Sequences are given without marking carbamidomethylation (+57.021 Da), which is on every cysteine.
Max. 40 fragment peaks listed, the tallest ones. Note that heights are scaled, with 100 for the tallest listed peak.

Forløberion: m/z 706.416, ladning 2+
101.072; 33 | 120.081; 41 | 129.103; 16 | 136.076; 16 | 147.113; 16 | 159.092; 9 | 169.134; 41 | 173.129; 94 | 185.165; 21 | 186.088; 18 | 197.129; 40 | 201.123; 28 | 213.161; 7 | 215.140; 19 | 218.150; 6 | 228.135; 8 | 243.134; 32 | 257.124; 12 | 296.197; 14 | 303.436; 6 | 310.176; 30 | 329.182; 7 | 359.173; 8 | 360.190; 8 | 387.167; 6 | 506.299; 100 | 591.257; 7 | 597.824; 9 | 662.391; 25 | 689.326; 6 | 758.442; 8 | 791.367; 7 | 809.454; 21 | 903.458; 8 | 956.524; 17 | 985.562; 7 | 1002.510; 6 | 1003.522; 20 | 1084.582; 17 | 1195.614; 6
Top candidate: LELANIQAELVAK - 0.80 or none of these - 0.20
What each peak is:
101.072; 33 = Imm-Q | 120.081; 41 = unassigned | 129.103; 16 = y1-H2O | 136.076; 16 = unassigned | 147.113; 16 = y1 | 159.092; 9 = unassigned | 169.134; 41 = unassigned | 173.129; 94 = unassigned | 185.165; 21 = unassigned | 186.088; 18 = unassigned | 197.129; 40 = unassigned | 201.123; 28 = y2-NH3 | 213.161; 7 = unassigned | 215.140; 19 = a2 | 218.150; 6 = y2 | 228.135; 8 = unassigned | 243.134; 32 = b2 | 257.124; 12 = unassigned | 296.197; 14 = unassigned | 303.436; 6 = unassigned | 310.176; 30 = unassigned | 329.182; 7 = unassigned | 359.173; 8 = unassigned | 360.190; 8 = unassigned | 387.167; 6 = unassigned | 506.299; 100 = unassigned | 591.257; 7 = unassigned | 597.824; 9 = unassigned | 662.391; 25 = unassigned | 689.326; 6 = unassigned | 758.442; 8 = y7 | 791.367; 7 = unassigned | 809.454; 21 = unassigned | 903.458; 8 = unassigned | 956.524; 17 = unassigned | 985.562; 7 = y9 | 1002.510; 6 = unassigned | 1003.522; 20 = unassigned | 1084.582; 17 = unassigned | 1195.614; 6 = unassigned

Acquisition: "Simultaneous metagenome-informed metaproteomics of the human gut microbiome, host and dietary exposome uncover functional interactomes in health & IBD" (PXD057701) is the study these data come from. The study's record names Homo sapiens and Mus musculus. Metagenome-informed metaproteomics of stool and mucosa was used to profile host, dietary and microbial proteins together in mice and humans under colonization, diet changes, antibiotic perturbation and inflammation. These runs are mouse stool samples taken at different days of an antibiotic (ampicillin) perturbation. Enzymatic digestion was performed using trypsin. Spectra were acquired by HCD fragmentation.